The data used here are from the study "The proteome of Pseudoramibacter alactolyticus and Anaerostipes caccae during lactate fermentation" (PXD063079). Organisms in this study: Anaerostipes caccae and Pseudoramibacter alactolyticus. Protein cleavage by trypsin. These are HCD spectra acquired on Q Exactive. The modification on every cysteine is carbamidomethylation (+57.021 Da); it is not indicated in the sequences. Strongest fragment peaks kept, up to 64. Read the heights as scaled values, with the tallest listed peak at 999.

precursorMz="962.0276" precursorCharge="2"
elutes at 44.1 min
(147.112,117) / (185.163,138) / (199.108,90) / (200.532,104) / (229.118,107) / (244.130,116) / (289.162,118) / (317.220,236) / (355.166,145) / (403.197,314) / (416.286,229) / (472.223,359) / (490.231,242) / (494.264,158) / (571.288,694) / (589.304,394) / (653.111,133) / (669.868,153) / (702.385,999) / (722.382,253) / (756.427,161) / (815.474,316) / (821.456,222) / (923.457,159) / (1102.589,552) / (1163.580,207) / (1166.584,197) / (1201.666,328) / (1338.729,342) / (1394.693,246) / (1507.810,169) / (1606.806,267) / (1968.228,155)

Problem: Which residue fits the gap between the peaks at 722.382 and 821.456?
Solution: The residue mass of valine (V) is 99.068, which matches the gap of 99.074.

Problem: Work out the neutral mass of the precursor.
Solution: In daltons, 1922.041, from (m/z − 1.00728) × 2.

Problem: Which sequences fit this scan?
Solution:
1) VESGVLHVSEEVEIVGIK (confidence 99%)

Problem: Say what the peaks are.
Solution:
147.112: y1
317.220: y3
416.286: y4
1102.589: y10
1201.666: y11
1338.729: y12
669.868: y12++
229.118: b2
722.382: b7
821.456: b8
1166.584: b11
1394.693: b13
355.166: b4-H2O
244.130: int SGV

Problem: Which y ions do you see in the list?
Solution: y1, y3, y4, y10, y11 and y12.

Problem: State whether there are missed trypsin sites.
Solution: There are none.